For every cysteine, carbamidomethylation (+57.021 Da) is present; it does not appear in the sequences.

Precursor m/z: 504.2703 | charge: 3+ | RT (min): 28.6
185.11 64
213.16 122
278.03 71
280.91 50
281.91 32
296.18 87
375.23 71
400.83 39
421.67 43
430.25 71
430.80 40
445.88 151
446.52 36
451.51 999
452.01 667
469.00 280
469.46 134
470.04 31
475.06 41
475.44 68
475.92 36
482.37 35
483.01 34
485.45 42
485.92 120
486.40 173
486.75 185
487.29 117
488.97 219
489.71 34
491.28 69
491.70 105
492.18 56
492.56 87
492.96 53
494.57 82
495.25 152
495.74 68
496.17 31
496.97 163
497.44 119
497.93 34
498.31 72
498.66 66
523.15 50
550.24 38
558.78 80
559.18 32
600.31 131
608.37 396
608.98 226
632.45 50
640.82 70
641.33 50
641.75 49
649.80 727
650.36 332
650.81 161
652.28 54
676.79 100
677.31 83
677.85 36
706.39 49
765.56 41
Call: SAHVQELNKELSR
How sure: confident
PTMs: none; Intensity explained: 26%; Bonds covered: 7 of 12; Observed mass: 1509.789 Da; Residues the ladder does not order: S1-A2, L7-N8, K9-E10, L11-R13
Peak assignments: b3+ 296.18; y3+ 375.23; y7++ 430.25; y11+++ 451.51; y8-H2O++ 485.92; b5+ 523.15; y9++ 558.78; y10++ 608.37; y5+ 632.45; b6+ 652.28; y11++ 676.79

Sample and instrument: In terms of species, the sample is from Arabidopsis thaliana. Seedlings grown 12 days on Cu-sufficient or Cu-deficient plates; TST-AGO1 complexes purified on Strep-Tactin XT; short SDS-PAGE, in-gel trypsin digestion, C18 desalting; nanoLC C18 60 min gradient, Orbitrap Fusion positive DDA Top50 with CID ion-trap MS/MS. Sample details: strain: Col-0; material: seedlings; time: 12 days growth; extract: Strep-Tactin affinity purification of TST-AGO1 complexes. Peptides were produced with trypsin as the protease. Tandem mass spectra were obtained on Orbitrap Fusion by means of CID fragmentation. Fragment masses are of low resolution, good to about 0.5 m/z.